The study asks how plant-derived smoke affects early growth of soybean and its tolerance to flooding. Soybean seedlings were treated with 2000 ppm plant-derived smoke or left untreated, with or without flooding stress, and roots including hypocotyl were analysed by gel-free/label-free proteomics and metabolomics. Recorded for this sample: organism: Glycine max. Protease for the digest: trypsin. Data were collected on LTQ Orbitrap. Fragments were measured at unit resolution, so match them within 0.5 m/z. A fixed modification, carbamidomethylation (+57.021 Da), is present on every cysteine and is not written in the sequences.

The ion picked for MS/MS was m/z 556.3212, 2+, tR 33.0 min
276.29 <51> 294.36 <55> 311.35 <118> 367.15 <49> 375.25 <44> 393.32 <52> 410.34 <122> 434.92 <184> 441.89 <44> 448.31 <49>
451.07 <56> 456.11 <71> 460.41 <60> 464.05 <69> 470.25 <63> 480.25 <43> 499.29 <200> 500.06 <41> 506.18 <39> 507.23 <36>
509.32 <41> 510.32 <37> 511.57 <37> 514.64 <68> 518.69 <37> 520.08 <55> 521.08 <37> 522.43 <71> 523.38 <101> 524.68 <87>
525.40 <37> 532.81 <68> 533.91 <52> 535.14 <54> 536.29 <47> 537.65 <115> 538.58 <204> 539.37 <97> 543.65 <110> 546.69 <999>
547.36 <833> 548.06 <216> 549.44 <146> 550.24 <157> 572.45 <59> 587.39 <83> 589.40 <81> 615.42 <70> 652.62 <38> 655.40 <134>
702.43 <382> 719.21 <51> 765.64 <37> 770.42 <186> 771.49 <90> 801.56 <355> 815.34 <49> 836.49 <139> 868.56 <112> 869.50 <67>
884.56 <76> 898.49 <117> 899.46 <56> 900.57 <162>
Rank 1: NPVVIEIAEK, 99%
Mods: none
Chemical formula: C50H86N12O16
Calculated monoisotopic mass: 1110.6285 Da
Mass error: -0.6 ppm
Matched intensity: 36%
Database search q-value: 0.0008
Neutral mass: 1110.628 Da
Fragment annotation:
y2	276.29
b3	311.35
b4-NH3	393.32
b4	410.34
y4	460.41
y9++	499.29
b5	523.38
p-H2O++	547.36
y5	589.40
y6	702.43
b7	765.64
y7	801.56
b8	836.49
y8	900.57